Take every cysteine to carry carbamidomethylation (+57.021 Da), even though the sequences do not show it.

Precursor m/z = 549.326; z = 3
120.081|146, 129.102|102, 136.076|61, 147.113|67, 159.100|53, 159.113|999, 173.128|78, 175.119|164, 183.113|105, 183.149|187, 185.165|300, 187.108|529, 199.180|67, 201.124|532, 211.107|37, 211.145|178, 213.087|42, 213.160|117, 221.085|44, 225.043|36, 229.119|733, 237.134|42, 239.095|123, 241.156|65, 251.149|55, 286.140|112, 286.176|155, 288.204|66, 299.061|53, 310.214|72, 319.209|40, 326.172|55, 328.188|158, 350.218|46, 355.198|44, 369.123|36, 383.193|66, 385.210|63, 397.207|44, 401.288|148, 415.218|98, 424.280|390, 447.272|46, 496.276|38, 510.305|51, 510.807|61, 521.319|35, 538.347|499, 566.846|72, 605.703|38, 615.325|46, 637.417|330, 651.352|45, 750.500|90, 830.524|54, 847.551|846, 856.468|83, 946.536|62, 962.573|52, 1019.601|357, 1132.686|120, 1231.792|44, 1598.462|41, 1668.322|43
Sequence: SVVEVIGDPLVHLIR
Estimated probability: 0.99
Formula: C75H128N20O21
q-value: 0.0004
Neutral mass: 1644.956 Da
Ion assignments:
159.113  a2
175.119  y1
183.149  internal-PL-CO
185.165  internal-VI-CO
187.108  b2
201.124  internal-VE-CO
211.107  internal-VE-H2O
211.145  internal-PL
213.087  internal-DP
213.160  internal-VI
229.119  internal-VE
237.134  internal-VH
251.149  internal-HL
286.140  internal-IGD
286.176  b3
288.204  y2
310.214  internal-PLV
319.209  y5++
326.172  internal-DPL
328.188  internal-VVE
350.218  internal-LVH
383.193  internal-IGDP
385.210  internal-VIGD
397.207  b4-H2O
401.288  y3
415.218  b4
424.280  y7++
447.272  internal-PLVH
496.276  b5-H2O
510.305  y9++
510.807  y9++ isotope
521.319  y4-NH3
538.347  y4
566.846  y10++
637.417  y5
750.500  y6
830.524  y7-NH3
847.551  y7
962.573  y8
1019.601  y9
1132.686  y10

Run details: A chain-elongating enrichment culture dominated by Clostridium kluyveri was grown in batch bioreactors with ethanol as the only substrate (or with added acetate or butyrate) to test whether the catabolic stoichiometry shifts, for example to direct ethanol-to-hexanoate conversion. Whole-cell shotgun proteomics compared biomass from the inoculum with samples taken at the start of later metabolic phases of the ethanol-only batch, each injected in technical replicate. Sample conditions: organism: Clostridium kluyveri-dominated enrichment culture; material: cell pellet; medium: mineral medium. Enzymatic digestion was performed using trypsin. Measured on Q Exactive (HCD).